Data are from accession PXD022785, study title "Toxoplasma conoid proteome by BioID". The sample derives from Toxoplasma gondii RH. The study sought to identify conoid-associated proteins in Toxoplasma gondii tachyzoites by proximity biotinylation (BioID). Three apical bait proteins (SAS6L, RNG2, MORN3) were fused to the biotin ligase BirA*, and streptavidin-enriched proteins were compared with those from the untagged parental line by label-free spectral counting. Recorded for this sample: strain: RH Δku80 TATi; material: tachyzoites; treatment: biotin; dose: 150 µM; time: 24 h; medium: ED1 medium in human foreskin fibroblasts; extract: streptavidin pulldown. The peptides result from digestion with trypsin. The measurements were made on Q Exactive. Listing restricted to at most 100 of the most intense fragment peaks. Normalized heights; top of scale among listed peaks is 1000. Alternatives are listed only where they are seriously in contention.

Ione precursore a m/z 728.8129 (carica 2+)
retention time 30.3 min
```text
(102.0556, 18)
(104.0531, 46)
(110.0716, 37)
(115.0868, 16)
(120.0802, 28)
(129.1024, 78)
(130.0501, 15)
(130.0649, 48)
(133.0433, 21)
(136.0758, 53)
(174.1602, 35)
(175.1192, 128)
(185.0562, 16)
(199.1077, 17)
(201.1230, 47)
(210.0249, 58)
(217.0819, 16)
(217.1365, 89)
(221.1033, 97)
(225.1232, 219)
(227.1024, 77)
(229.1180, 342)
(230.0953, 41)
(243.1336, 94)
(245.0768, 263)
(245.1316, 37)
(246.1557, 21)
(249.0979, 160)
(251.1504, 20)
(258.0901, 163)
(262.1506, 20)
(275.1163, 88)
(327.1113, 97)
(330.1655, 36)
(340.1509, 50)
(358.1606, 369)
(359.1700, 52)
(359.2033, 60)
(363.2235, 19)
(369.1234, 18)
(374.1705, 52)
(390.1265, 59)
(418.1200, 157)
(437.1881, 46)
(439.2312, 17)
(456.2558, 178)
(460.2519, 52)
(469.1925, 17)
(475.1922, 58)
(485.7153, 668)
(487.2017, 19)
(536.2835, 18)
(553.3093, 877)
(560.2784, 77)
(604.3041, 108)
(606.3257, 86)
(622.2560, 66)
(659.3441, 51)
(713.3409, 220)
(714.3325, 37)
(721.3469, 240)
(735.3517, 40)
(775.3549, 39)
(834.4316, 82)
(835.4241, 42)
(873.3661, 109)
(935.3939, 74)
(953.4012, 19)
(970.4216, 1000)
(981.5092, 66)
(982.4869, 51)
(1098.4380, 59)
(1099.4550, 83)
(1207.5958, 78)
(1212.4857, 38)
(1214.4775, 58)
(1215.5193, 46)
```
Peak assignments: 175.1192 -> y1 +R, 262.1506 -> y2 +S, 359.2033 -> y3 +P, 456.2558 -> y4 +P, 553.3093 -> y5 +P, 713.3409 -> y6 +C[Carbamidomethyl], 873.3661 -> y7 +C[Carbamidomethyl], 437.1881 -> y7++, 970.4216 -> y8 +P, 485.7153 -> y8++, 1099.4550 -> y9 +E, 130.0501 -> b1 +[Acetyl]-S, 243.1336 -> b2 +L, 358.1606 -> b3 +D, 487.2017 -> b4 +E, 439.2312 -> y4-NH3, 536.2835 -> y5-NH3, 953.4012 -> y8-NH3, 225.1232 -> b2-H2O, 340.1509 -> b3-H2O, 469.1925 -> b4-H2O, 102.0556 -> a1, 330.1655 -> a3, 199.1077 -> int(EP-CO), 201.1230 -> int(LD-CO), 217.0819 -> int(DE-CO), 227.1024 -> int(EP), 229.1180 -> int(LD), 230.0953 -> int(PC[Carbamidomethyl]-CO), 245.0768 -> int(DE), 258.0901 -> int(PC[Carbamidomethyl]), 418.1200 -> int(PC[Carbamidomethyl]C[Carbamidomethyl]), 133.0433 -> imm C(cam)
Candidate: [Acetyl]-SLDEPC[Carbamidomethyl]C[Carbamidomethyl]PPPSR 99%
Modifications: acetylation on the N-terminus, carbamidomethylation on C6 and carbamidomethylation on C7; Formula: C59H93N17O22S2; Calculated mass: 1455.6123 Da; Error: -0.7 ppm; Bonds covered: 11 of 11; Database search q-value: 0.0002; Protein: Uncharacterized protein (BN1205_098840, B6K965); Protein positions: 2-13; Organism: Toxoplasma gondii; Neutral mass: 1455.611 Da